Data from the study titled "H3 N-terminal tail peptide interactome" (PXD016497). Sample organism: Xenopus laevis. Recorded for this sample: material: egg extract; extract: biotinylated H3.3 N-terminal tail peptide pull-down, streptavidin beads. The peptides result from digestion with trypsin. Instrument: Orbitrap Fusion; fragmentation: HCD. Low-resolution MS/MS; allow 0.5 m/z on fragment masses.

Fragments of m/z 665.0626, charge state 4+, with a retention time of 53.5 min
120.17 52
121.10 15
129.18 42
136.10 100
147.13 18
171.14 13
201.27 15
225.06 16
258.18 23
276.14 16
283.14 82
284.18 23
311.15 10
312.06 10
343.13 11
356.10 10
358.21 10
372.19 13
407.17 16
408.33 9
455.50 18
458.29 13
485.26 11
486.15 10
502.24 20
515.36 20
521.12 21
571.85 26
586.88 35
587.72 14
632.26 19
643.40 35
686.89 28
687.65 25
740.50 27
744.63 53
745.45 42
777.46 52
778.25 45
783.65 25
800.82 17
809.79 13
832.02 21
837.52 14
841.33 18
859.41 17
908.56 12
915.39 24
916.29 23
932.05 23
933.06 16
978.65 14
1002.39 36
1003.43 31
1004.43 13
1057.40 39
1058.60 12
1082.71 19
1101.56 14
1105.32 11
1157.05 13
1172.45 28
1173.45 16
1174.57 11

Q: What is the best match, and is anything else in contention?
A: FYQNNKDFIDSLGLSHEQNMEK, probability 0.99

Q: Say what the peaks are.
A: 136.10 (Imm-Y); 283.14 (a2); 744.63 (y13^2); 120.17 (Imm-F); 778.25 (y6); 1057.40 (b8); 1002.39 (y8); 586.88 (y10^2); 643.40 (y11^2 or b10^2); 686.89 (y12^2 or b11^2); 1172.45 (y10); 740.50 (y19^3); 915.39 (y7); 932.05 (y16^2); 521.12 (y4); 147.13 (y1); 800.82 (y14^2); 276.14 (y2); 1173.45 (y10 M+1); 407.17 (y3); 458.29 (y7^2 or y12^3); 311.15 (b2)